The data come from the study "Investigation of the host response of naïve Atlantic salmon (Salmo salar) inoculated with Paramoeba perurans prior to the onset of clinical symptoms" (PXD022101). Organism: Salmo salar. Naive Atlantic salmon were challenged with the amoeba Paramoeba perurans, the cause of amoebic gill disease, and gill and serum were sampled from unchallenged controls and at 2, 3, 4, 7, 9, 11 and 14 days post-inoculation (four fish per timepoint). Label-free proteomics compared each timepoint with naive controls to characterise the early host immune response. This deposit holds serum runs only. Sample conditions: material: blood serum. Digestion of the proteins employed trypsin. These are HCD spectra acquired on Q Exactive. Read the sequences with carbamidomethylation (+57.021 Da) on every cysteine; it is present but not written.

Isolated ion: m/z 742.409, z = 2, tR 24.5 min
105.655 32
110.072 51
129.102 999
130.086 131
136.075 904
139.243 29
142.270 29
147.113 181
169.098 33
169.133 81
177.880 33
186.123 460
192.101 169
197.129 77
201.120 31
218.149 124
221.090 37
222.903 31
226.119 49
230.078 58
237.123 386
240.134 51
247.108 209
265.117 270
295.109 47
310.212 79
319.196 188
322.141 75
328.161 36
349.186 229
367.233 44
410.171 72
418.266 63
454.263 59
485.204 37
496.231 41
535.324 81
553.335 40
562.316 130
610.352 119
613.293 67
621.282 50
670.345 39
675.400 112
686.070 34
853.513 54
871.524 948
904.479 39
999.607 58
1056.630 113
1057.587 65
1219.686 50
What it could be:
#1 YTYGKPVLGSVTAK (confidence 99%)
Mods: none | Chemical formula: C69H110N16O20 | Intensity explained: 86% | Backbone bonds with an ion: 10 of 13 | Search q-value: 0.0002 | Protein: Alpha-2-macroglobulin isoform X1 (LOC106612540, A0ABM3FAX4) | Species: Salmo salar | Residues the ladder does not order: Y1-T2, P6-V7, G9-S10
Annotated peaks: 147.11 (y1) | 218.15 (y2) | 319.20 (y3) | 418.27 (y4) | 562.32 (y6) | 675.40 (y7) | 871.52 (y9) | 999.61 (y10) | 1056.63 (y11) | 1219.69 (y12) | 610.35 (y12(2+)) | 265.12 (b2) | 485.20 (b4) | 613.29 (b5) | 129.10 (y1-H2O) | 130.09 (y1-NH3) | 201.12 (y2-NH3) | 853.51 (y9-H2O) | 247.11 (b2-H2O) | 410.17 (b3-H2O) | 904.48 (b8-H2O) | 237.12 (a2) | 169.13 (internal-PV-CO) | 186.12 (internal-GK) | 197.13 (internal-PV) | 221.09 (internal-YG) | 310.21 (internal-PVL) | 349.19 (internal-YGK) | 367.23 (internal-PVLG) | 454.26 (internal-PVLGS) | 553.34 (internal-PVLGSV) | 136.08 (imm(Y))